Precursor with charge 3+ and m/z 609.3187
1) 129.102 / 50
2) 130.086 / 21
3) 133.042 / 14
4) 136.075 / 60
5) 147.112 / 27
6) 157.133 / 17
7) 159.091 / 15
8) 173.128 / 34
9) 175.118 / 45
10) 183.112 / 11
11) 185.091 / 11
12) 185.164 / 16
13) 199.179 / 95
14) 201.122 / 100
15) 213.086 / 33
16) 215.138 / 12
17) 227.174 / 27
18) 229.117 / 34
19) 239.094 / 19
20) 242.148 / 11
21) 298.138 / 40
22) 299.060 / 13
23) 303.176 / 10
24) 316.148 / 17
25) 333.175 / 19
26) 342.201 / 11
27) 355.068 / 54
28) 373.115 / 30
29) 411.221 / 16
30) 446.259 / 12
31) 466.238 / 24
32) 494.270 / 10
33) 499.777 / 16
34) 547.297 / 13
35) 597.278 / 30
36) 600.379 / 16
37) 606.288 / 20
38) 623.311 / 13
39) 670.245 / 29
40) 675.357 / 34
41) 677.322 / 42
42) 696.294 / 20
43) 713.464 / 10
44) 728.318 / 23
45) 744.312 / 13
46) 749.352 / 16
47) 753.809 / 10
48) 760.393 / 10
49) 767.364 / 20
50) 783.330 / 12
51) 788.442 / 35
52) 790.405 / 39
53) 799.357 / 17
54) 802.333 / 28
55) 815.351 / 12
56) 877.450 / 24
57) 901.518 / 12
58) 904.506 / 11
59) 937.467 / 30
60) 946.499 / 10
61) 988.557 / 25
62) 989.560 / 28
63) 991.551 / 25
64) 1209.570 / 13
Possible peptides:
  TAHALESGLGVIAC[Carbamidomethyl]IGEK (very strong)
Formula: C78H132N22O26S
Precursor error: -3.3 ppm
Bond coverage: 11 of 17
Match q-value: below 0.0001
From protein: Triosephosphate isomerase (TPI1, A0A671Y7U2)
Residues: 103-120
Protein's organism: Sparus aurata
Observed mass: 1824.934 Da
Order not shown by the fragments: T1-L5, S7-G8, G16-E17
Peak annotations:
y1 +K 147.112
y3 +GE 333.175
y4 +I 446.259
y5 +C[Carbamidomethyl] 606.288
y6 +A 677.322
y7 +I 790.405
y9 +GV 946.499
b5 494.270
b6 +E 623.311
b8 +SG 767.364
b10 +LG 937.467
y1-H2O 129.102
y1-NH3 130.086
y3-NH3 316.148
b8-H2O 749.352
imm. C(cam) 133.042
Probable co-eluting peptide: DLSLLQIQMR, charge 2, m/z 608.84; its peaks: y1 175.118, b2 229.117, y4 547.297, y5 675.357, y6 788.442, y7 901.518, y8 988.557

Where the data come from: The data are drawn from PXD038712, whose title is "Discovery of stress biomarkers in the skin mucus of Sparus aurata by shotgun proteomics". Origin (species): Sparus aurata. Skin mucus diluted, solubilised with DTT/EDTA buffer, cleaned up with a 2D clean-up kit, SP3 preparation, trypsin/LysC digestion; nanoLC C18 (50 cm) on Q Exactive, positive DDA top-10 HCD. Peptides were generated by digestion with trypsin. Data acquired on Q Exactive.